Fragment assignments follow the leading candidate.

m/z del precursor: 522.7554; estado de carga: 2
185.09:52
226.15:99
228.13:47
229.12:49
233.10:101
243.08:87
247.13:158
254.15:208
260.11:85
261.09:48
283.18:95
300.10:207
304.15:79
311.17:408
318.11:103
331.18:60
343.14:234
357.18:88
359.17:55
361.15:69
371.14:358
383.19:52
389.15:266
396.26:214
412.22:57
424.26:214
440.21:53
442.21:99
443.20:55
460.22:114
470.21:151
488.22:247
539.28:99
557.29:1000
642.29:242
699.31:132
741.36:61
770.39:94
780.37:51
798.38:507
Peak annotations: 247.13 -> y_2 +LD; 304.15 -> y_3 +G; 557.29 -> y_6 +PGV; 261.09 -> b_2 +EM; 318.11 -> b_3 +G; 389.15 -> b_4 +A; 488.22 -> b_5 +V; 642.29 -> b_7 +PG; 741.36 -> b_8 +V; 798.38 -> b_9 +G; 229.12 -> y_2-18; 539.28 -> y_6-18; 243.08 -> b_2-18; 300.10 -> b_3-18; 371.14 -> b_4-18; 470.21 -> b_5-18; 780.37 -> b_9-18; 233.10 -> a_2; 361.15 -> a_4; 460.22 -> a_5; 770.39 -> a_9; 228.13 -> int(GAV); 254.15 -> int(VPG); 260.11 -> int(MGA); 311.17 -> int(PGVG); 359.17 -> int(MGAV); 424.26 -> int(PGVGL)
Best candidate: EMGAVPGVGLD (prob. 0.99)
PTMs: none
Calculated monoisotopic mass: 1043.4957 Da
Mass error: +0.5 ppm
Intensity explained: 80%
Source protein: Mitochondrial import receptor subunit TOM20 (CTHT_0034620, G0S6E4)
Location: 175-185
Order taken from the database: E1-M2, P6-G7, L10-D11

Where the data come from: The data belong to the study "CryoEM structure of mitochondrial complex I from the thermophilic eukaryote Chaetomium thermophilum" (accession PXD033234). The sample originates from Thermochaetoides thermophila. Mitochondrial complex I was purified from the thermophilic fungus Chaetomium thermophilum for a cryo-EM structure study. A single proteomic run checks the protein composition of the purified complex. Sample details: material: purified mitochondrial complex I. The enzyme used for digestion was trypsin. Instrument: Orbitrap Fusion Lumos, HCD.